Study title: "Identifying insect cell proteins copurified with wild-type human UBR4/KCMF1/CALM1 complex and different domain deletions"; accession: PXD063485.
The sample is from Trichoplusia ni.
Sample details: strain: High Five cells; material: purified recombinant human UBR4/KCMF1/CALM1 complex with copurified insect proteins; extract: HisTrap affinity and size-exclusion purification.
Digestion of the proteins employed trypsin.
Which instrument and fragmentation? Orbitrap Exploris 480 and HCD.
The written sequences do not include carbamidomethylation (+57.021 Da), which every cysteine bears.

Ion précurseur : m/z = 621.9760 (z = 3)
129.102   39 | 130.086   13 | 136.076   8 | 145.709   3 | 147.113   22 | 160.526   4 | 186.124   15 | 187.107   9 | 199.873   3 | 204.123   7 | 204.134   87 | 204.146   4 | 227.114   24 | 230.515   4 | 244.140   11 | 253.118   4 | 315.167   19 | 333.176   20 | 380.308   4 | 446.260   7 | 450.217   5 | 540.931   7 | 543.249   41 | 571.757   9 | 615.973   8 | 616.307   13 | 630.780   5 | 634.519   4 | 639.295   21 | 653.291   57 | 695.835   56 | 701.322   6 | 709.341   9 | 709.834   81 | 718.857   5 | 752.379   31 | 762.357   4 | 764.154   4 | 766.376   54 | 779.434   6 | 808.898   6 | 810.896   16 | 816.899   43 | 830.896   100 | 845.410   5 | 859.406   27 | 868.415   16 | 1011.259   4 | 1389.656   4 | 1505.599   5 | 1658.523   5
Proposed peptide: SRPGQCGRADGYILEGK
Match confidence: 99%
Calculated monoisotopic mass: 1862.9057 Da
Error: +0.2 ppm
Matched intensity: 73%
Cleavages seen: 9 of 16
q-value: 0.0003
Observed mass: 1862.906 Da
Residues whose order the peaks leave open: S1-R2, P3-R8, A9-D10
Labelled peaks: 129.10 y1-H2O, 130.09 y1-NH3, 136.08 imm. Y, 147.11 y1, 186.12 y2-H2O, 187.11 y2-NH3, 204.13 y2, 227.11 b2-NH3, 244.14 b2, 315.17 y3-H2O, 333.18 y3, 446.26 y4, 450.22 b8++, 540.93 y15+++, 543.25 b10++, 571.76 b11++, 615.97 parent-H2O+++, 616.31 parent-H2O+++ 13C, 653.29 b12++, 701.32 b13-NH3++, 709.83 b13++, 766.38 b14++, 779.43 y7, 810.90 y15++, 830.90 b15++, 859.41 b16++